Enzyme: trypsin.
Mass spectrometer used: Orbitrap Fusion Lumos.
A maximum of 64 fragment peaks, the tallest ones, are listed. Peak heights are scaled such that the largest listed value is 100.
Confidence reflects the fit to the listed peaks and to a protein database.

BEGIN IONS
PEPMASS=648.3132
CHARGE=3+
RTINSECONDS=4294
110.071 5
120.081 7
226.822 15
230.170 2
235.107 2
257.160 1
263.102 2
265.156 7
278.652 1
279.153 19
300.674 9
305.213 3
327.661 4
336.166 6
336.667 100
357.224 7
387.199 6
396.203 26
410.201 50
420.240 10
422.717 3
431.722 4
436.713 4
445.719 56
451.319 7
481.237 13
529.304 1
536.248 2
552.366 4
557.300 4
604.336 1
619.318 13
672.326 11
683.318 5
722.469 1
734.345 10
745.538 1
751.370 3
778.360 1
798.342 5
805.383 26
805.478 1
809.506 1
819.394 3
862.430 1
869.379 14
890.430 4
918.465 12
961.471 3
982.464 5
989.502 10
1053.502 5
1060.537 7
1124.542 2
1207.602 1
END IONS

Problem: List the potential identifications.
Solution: (tmtpro)-DHDFAAIADFDM(ox)VR (99%)

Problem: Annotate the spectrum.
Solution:
y4: 536.248
y5: 683.318
y6: 798.342
y7: 869.379
y8: 982.464
y9: 1053.502
y10: 1124.542
b1: 420.240
b2: 557.300
b2^2: 279.153
b3: 672.326
b3^2: 336.667
b4: 819.394
b4^2: 410.201
b5: 890.430
b5^2: 445.719
b6: 961.471
b6^2: 481.237
y2-NH3: 257.160
y3-CH4SO: 357.224
y5-CH4SO: 619.318
y6-CH4SO: 734.345
y7-CH4SO: 805.383
y8-CH4SO: 918.465
y9-CH4SO: 989.502
y10-CH4SO: 1060.537
y11-CH4SO: 1207.602
b3-H2O^2: 327.661
b5-H2O^2: 436.713
a2: 529.304
internal-DF-CO: 235.107
internal-DF: 263.102
immonium H: 110.071
immonium F: 120.081
intact tag: 305.213
Probably mixed in: (tmtpro)-QNGM(ox)FSFSGLTK(tmtpro), 3+, precursor 647.68. Ions: y1 451.319, y2 552.366, b3 604.336, y4 722.469, b4 751.370, y5 809.506